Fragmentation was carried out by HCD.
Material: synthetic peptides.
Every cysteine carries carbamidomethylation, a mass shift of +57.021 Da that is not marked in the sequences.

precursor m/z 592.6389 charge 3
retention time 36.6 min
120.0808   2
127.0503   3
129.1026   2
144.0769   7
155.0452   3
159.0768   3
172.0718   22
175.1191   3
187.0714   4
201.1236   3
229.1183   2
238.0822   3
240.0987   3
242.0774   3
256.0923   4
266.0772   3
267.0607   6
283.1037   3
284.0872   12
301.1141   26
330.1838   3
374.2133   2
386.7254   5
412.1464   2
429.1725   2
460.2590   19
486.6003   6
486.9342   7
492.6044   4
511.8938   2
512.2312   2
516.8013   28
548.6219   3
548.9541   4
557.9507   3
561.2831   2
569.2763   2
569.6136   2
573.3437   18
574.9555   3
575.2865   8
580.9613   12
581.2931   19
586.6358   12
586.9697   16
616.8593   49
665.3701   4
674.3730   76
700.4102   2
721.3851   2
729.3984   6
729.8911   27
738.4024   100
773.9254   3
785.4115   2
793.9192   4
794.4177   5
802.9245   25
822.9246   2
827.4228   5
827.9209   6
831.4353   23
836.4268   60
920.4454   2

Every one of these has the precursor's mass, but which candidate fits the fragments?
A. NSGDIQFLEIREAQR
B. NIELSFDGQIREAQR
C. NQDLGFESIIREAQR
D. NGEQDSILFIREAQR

The answer is D, NGEQDSILFIREAQR.

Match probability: 99%
Annotated peaks: 120.0808 (imm(F)), 144.0769 (a2), 155.0452 (b2-NH3), 159.0768 (int GE-CO), 172.0718 (b2), 175.1191 (y1), 187.0714 (int GE), 201.1236 (int SI), 283.1037 (b3-H2O), 284.0872 (b3-NH3), 301.1141 (b3), 330.1838 (y5^2+), 374.2133 (y3), 386.7254 (y6^2+), 412.1464 (b4-NH3), 429.1725 (b4), 460.2590 (y7^2+), 492.6044 (y12^3+), 516.8013 (y8^2+), 573.3437 (y9^2+), 586.6358 (p-H2O^3+), 586.9697 (p-NH3^3+), 616.8593 (y10^2+), 665.3701 (y11-H2O^2+), 674.3730 (y11^2+), 729.3984 (y12-H2O^2+), 729.8911 (y12-NH3^2+), 738.4024 (y12^2+), 793.9192 (y13-H2O^2+), 794.4177 (y13-NH3^2+), 802.9245 (y13^2+), 822.9246 (y14-NH3^2+), 831.4353 (y14^2+)